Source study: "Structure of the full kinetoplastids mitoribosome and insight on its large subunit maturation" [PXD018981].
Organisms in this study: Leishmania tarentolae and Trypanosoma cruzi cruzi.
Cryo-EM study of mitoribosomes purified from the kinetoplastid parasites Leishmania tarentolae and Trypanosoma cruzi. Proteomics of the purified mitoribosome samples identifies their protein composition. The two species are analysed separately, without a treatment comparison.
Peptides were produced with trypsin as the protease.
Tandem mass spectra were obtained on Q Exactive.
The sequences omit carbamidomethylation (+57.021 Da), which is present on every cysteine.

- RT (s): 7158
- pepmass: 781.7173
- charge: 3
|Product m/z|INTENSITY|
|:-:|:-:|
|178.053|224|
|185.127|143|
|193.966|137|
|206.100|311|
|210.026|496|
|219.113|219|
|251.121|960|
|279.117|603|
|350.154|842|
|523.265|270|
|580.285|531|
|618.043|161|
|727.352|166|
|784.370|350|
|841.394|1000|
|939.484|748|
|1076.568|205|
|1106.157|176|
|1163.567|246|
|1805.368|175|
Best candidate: MFALEDGGIFVSHPSHAQIMR
Confidence in the match: tentative, 60%
Not ruled out: other, tentative, 40%
Observed mass: 2342.130 Da
Peak annotations:
- y(8), 939.48
- y(10), 1163.57
- b(2), 279.12
- b(3), 350.15
- a(2), 251.12
- internal AL, 185.13
- internal FA, 219.11